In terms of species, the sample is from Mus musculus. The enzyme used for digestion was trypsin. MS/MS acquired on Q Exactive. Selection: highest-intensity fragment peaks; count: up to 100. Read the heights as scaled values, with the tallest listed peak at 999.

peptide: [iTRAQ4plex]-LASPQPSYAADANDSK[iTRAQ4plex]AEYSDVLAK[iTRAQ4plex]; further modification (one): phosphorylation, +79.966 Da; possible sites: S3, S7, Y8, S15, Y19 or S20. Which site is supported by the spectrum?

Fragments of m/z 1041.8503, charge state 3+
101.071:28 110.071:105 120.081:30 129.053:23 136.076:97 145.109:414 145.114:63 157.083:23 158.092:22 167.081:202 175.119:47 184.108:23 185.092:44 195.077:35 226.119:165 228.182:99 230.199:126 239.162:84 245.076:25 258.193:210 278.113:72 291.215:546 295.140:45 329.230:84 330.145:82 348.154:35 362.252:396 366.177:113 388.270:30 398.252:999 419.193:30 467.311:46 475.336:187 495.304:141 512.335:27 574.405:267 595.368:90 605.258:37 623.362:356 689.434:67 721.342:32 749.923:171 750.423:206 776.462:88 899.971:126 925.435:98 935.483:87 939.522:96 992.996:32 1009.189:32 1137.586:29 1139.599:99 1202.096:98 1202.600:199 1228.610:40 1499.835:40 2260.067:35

There is a fit between b5 at 721.342 and y20(2+) at 1202.096 and S3, and none between b5 at 721.342 and y20(2+) at 1202.096 and S7. The ion evidence from b5 at 721.342 and y20(2+) at 1202.096 matches a modified S3 and not a modification on Y8. S3 fits y11(2+) at 749.923, y14(2+) at 899.971 and y20(2+) at 1202.096; the alternative, S15, fails to. The answer is S3, corresponding to [iTRAQ4plex]-LAS[Phospho]PQPSYAADANDSK[iTRAQ4plex]AEYSDVLAK[iTRAQ4plex].

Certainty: firm
Ions assigned:
291.215 y1
362.252 y2
475.336 y3
574.405 y4
689.434 y5
776.462 y6
939.522 y7
1139.599 y9
749.923 y11(2+)
899.971 y14(2+)
992.996 y16(2+)
1202.096 y20(2+)
258.193 b1
329.230 b2
721.342 b5
398.252 b3-H3PO4
495.304 b4-H3PO4
623.362 b5-H3PO4
230.199 a1
1009.189 precursor-H3PO4(3+)
167.081 internal-PS-H2O
185.092 internal-PS
226.119 internal-PQ
330.145 internal-PSY-H2O
348.154 internal-PSY
419.193 internal-PSYA
605.258 internal-PSYAAD
101.071 immonium Q
136.076 immonium Y
145.109 cleaved tag
750.423 y11(2+)+i
1202.600 y20(2+)+i